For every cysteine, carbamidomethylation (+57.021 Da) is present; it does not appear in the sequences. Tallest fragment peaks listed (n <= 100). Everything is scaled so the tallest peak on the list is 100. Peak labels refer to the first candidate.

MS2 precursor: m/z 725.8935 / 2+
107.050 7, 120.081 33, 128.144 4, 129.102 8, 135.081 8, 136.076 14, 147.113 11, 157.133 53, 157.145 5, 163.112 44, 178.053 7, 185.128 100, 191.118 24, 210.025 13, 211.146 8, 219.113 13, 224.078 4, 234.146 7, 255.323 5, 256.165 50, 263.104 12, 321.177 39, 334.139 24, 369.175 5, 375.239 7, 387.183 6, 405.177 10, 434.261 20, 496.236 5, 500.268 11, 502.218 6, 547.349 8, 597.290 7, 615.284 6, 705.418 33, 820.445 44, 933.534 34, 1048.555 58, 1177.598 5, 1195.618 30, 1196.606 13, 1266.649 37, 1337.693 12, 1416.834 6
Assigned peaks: 147.113 (y1), 234.146 (y2), 321.177 (y3), 434.261 (y4), 547.349 (y5), 705.418 (y7), 820.445 (y8), 933.534 (y9), 1048.555 (y10), 1195.618 (y11), 1266.649 (y12), 1337.693 (y13), 185.128 (b2), 256.165 (b3), 129.102 (y1-18), 1177.598 (y11-18), 157.133 (a2), 191.118 (int. AF-28), 219.113 (int. AF), 263.104 (int. FD), 334.139 (int. AFD), 405.177 (int. AAFD), 120.081 (imm(F))
ID: IAAFDLDGTLISSK, 99%
Modifications: none; Formula: C65H107N15O22; Intensity explained: 78%; Backbone bonds with an ion: 12 of 13; Precursor neutral mass: 1449.772 Da

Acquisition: Enzymatic digestion was performed using trypsin. Which instrument and fragmentation? Q Exactive and HCD.